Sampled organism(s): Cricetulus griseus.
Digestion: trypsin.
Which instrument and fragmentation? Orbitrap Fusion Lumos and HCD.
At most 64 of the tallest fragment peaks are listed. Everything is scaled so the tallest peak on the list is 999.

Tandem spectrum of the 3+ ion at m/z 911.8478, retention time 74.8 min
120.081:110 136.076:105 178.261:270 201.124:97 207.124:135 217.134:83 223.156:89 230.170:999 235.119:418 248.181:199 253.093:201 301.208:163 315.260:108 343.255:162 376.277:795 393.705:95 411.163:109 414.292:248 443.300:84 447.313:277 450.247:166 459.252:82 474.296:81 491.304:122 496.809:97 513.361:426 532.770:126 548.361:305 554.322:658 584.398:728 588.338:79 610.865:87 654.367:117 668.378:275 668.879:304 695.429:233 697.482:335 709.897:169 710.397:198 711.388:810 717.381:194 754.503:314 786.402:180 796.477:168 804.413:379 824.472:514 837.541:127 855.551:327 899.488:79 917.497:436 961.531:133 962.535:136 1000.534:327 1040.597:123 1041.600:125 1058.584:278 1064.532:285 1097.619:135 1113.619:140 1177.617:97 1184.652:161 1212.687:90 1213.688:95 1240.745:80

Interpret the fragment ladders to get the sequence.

The precursor m/z of 911.8478 at charge 3+ translates to a neutral mass of 2732.522 Da.

Take water plus a proton (19.018) as the start and read the y series from the C-terminus:
y1 376.277: +357.259 = K(+229.16)
y2 447.313: +71.036 = A
y3 548.361: +101.048 = T
y4 695.429: +147.068 = F
y5 796.477: +101.048 = T
y7 1040.597: +244.120 = a gap that may be F + P, or L/I + M (this step gives no order)
y8 1097.619: +57.022 = G
y9 1184.652: +87.033 = S
Beyond the last y ion, up to the whole peptide (MH+): 1548.88 = a stretch of undetermined residues

The b ladder begins at 1.007 (a proton) and is read from the N-terminus:
b1 301.208: +300.201 = A with the terminal +229.16
b2 414.292: +113.084 = L/I
b3 513.361: +99.069 = V
b4 584.398: +71.037 = A
b5 697.482: +113.084 = L/I
b6 754.503: +57.021 = G
b7 855.551: +101.048 = T

From b 855.551, y 1184.652 and the neutral mass: 694.33 = a stretch of undetermined residues

Result: [TMT6plex]-ALVALGT[694.33]SG[244.120]TFTAK[TMT6plex], incomplete where a mass is shown. Any L could be I.

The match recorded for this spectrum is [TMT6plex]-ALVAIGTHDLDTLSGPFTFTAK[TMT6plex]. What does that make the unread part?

694.33 = HDLDTL (calculated 694.329)
244.120 = PF (calculated 244.121)
Whole peptide: calculated 2732.515 Da, measured 2732.522.

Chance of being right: 0.99
Marked peaks:
intact tag: 230.170
y1: 376.277
b4: 584.398
b9(2+): 554.322
b3: 513.361
b5: 697.482
b7: 855.551
b6: 754.503
y3: 548.361
b11(2+) 13C: 668.879
y2: 447.313
b11(2+): 668.378
b2: 414.292
y4: 695.429
int(HD): 253.093
b12-18(2+) 13C: 710.397
b12-18(2+): 709.897
y5: 796.477
b1: 301.208
y9: 1184.652
y8: 1097.619
b7-18: 837.541
y7 13C: 1041.600
y7: 1040.597
immonium F: 120.081
int(GTHD): 411.163
int(LS): 201.124
b8(2+): 496.809
b10(2+): 610.865
Probably mixed in: [TMT6plex]-LMNESLM[Oxidation]LVTALNPHIGYDK[TMT6plex], charge 3, m/z 911.83; its peaks: b2 474.296, y2 491.304, b3 588.338, y3 654.367, y4 711.388, b4 717.381, b5 804.413, y5 824.472, b6 917.497, y6 961.531, y7 1058.584, b7 1064.532, b8 1177.617